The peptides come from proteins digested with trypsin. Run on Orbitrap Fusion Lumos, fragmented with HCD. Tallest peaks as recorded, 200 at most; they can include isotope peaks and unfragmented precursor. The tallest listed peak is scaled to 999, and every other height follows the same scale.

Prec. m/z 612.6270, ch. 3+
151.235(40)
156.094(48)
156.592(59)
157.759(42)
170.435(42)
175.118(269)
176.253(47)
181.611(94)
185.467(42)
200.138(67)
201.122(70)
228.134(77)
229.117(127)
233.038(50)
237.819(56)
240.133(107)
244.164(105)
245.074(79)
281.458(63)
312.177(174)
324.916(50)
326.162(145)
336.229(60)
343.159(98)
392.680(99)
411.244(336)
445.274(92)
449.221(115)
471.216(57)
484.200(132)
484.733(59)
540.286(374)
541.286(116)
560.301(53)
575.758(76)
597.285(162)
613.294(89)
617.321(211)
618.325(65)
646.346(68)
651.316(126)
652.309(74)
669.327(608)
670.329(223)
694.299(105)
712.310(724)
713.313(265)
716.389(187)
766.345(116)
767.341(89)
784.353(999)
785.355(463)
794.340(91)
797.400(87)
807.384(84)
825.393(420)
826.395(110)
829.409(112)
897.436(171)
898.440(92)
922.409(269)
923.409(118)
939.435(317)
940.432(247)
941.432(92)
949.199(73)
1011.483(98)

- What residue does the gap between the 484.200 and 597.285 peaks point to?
  Difference 113.085, in line with leucine or isoleucine (L/I) (residue mass 113.084).

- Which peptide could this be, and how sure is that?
  [-17.0265]-QDEKLDINIDEEVHR, probability 0.99

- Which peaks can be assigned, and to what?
  175.118 → y1
312.177 → y2
156.592 → y2^2+
411.244 → y3
540.286 → y4
669.327 → y5
784.353 → y6
392.680 → y6^2+
897.436 → y7
449.221 → y7^2+
1011.483 → y8
484.200 → b4
597.285 → b5
712.310 → b6
825.393 → b7
939.435 → b8
651.316 → y5-H2O
326.162 → y5-H2O^2+
766.345 → y6-H2O
694.299 → b6-H2O
807.384 → b7-H2O
922.409 → b8-NH3
575.758 → b10-NH3^2+
797.400 → a7
200.138 → int(IN-CO)
201.122 → int(LD-CO)
228.134 → int(IN)
229.117 → int(LD)
245.074 → int(DE)
343.159 → int(DIN)
541.286 → y4 iso1
670.329 → y5 iso1
713.313 → b6 iso1
785.355 → y6 iso1
826.395 → b7 iso1
898.440 → y7 iso1
923.409 → b8-NH3 iso1
940.432 → b8 iso1
941.432 → b8 iso2

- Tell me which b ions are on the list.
  b4, b5, b6, b7 and b8.

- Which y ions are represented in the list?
  y1, y2, y3, y4, y5, y6, y7 and y8.